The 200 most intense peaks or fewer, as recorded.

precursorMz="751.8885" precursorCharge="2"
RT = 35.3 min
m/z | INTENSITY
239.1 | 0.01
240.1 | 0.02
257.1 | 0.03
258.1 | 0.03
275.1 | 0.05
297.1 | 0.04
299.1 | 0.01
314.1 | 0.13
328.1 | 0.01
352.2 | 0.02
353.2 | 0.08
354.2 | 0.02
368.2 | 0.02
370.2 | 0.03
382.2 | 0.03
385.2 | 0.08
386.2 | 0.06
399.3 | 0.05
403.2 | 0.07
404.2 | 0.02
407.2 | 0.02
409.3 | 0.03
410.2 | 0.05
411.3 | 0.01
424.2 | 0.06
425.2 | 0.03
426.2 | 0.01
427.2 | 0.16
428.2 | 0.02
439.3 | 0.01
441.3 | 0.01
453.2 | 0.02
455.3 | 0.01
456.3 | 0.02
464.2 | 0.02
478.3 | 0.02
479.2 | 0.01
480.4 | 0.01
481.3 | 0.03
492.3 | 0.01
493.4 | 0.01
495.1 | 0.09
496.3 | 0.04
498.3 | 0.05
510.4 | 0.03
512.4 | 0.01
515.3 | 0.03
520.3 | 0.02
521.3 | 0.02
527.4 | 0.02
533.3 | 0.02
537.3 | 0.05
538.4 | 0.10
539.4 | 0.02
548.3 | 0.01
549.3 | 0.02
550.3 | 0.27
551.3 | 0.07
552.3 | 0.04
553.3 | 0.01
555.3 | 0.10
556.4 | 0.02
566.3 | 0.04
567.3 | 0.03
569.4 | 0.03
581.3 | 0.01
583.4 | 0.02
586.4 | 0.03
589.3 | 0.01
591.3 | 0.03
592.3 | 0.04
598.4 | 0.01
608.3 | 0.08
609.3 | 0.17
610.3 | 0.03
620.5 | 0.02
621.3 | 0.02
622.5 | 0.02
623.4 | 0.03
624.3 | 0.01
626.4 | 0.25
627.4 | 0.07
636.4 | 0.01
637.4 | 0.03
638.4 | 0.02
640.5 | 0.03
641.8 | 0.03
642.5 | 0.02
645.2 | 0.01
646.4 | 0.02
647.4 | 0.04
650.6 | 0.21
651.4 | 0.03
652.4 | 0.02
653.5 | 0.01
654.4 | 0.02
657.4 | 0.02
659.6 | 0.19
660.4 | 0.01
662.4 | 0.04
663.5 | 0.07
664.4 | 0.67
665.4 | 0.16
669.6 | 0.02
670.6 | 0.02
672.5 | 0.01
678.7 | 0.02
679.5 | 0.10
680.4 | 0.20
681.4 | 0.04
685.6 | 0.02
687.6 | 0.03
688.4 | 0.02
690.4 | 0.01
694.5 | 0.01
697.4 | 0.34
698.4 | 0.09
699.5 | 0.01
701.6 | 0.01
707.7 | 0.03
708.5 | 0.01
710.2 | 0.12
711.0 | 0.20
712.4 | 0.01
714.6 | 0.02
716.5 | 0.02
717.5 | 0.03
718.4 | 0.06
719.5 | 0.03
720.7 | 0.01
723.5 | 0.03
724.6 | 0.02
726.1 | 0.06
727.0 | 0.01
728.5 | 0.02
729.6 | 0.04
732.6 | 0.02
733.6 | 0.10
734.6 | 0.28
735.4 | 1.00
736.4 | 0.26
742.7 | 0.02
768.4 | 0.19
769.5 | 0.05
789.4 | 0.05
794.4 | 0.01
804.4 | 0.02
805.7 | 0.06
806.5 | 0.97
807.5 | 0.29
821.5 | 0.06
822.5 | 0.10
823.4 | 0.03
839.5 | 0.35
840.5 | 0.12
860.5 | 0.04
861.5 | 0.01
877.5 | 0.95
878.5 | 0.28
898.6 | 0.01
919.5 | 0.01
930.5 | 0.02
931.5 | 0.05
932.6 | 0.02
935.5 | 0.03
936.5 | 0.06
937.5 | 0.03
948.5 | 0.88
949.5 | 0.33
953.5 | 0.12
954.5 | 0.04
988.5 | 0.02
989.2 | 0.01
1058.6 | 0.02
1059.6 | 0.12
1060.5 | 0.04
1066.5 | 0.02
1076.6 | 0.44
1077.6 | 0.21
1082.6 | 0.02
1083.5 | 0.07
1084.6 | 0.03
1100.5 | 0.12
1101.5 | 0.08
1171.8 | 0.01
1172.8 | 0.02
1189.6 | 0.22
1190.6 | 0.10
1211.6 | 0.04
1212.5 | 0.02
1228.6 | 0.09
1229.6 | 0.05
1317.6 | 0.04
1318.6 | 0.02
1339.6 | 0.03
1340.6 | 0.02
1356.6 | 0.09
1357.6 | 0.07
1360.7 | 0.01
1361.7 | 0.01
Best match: GQQLQAAAANFQQK
Probability: 99%
Chemical formula: C64H103N21O21; Calculated monoisotopic mass: 1501.7637 Da; Precursor error: -0.9 ppm; Bond coverage: 12 of 13; Precursor neutral mass: 1501.762 Da; Residues whose order the peaks leave open: G1-Q2
Annotation: 275.1 is y2 | 403.2 is y3 | 550.3 is y4 | 664.4 is y5 | 735.4 is y6 | 806.5 is y7 | 877.5 is y8 | 948.5 is y9 | 1076.6 is y10 | 1189.6 is y11 | 1317.6 is y12 | 659.6 is y12 2+ | 314.1 is b3 | 427.2 is b4 | 555.3 is b5 | 626.4 is b6 | 697.4 is b7 | 768.4 is b8 | 839.5 is b9 | 953.5 is b10 | 1100.5 is b11 | 1228.6 is b12 | 1356.6 is b13 | 385.2 is y3-H2O | 647.4 is y5-NH3 | 718.4 is y6-NH3 | 789.4 is y7-NH3 | 931.5 is y9-NH3 | 1059.6 is y10-NH3 | 297.1 is b3-NH3 | 409.3 is b4-H2O | 410.2 is b4-NH3 | 537.3 is b5-H2O | 538.4 is b5-NH3 | 608.3 is b6-H2O | 609.3 is b6-NH3 | 680.4 is b7-NH3 | 821.5 is b9-H2O | 822.5 is b9-NH3 | 935.5 is b10-H2O | 936.5 is b10-NH3 | 1083.5 is b11-NH3 | 1211.6 is b12-NH3 | 1339.6 is b13-NH3 | 399.3 is a4 | 527.4 is a5 | 404.2 is y3 iso1 | 411.3 is b4-NH3 iso1 | 428.2 is b4 iso1 | 539.4 is b5-NH3 iso1 | 551.3 is y4 iso1 | 556.4 is b5 iso1 | 610.3 is b6-NH3 iso1 | 627.4 is b6 iso1 | 665.4 is y5 iso1 | 681.4 is b7-NH3 iso1 | 698.4 is b7 iso1 | 719.5 is y6-NH3 iso1 | 736.4 is y6 iso1 | 769.5 is b8 iso1 | 807.5 is y7 iso1 | 823.4 is b9-NH3 iso1 | 840.5 is b9 iso1 | 878.5 is y8 iso1 | 932.6 is y9-NH3 iso1 | 937.5 is b10-NH3 iso1 | 949.5 is y9 iso1 | 954.5 is b10 iso1 | 1060.5 is y10-NH3 iso1 | 1077.6 is y10 iso1 | 1084.6 is b11-NH3 iso1 | 1101.5 is b11 iso1 | 1190.6 is y11 iso1 | 1212.5 is b12-NH3 iso1 | 1229.6 is b12 iso1 | 1318.6 is y12 iso1 | 1340.6 is b13-NH3 iso1 | 1357.6 is b13 iso1

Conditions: Proteolysis was carried out with trypsin. Instrument and fragmentation method: LTQ Orbitrap Velos, CID. Fragments were measured at unit resolution, so match them within 0.5 m/z.